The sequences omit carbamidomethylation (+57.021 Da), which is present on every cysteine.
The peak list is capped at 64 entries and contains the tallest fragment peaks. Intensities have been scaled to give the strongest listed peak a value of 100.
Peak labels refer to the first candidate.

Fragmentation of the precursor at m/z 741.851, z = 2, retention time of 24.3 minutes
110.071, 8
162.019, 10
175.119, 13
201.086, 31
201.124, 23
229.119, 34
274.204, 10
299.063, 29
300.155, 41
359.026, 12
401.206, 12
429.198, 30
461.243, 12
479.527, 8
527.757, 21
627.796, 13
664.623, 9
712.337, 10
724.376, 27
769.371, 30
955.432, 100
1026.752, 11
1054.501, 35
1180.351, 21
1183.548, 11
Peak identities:
y1 175.119
y4 461.243
y7 712.337
y8 769.371
y10 955.432
y11 1054.501
y11(2+) 527.757
y12 1183.548
y13(2+) 627.796
b2 229.119
b3 300.155
b4 429.198
a2 201.124
a4 401.206
int AE 201.086
imm H 110.071
Putative peptide: DLAEVGEGGGHSQAR (99%)
Chemical formula: C59H95N21O24
Monoisotopic mass: 1481.6859 Da
Intensity explained: 75%
Source protein: 182 kDa tankyrase-1-binding protein (TNKS1BP1, Q9C0C2)
Taxon: Homo sapiens
Precursor neutral mass: 1481.687 Da

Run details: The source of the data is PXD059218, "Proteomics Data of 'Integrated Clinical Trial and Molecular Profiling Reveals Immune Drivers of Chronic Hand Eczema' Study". Taxon: Homo sapiens. The sample: material: skin. Digestion was done with trypsin. Instrument used: Orbitrap Exploris 480. Fragmentation used: HCD.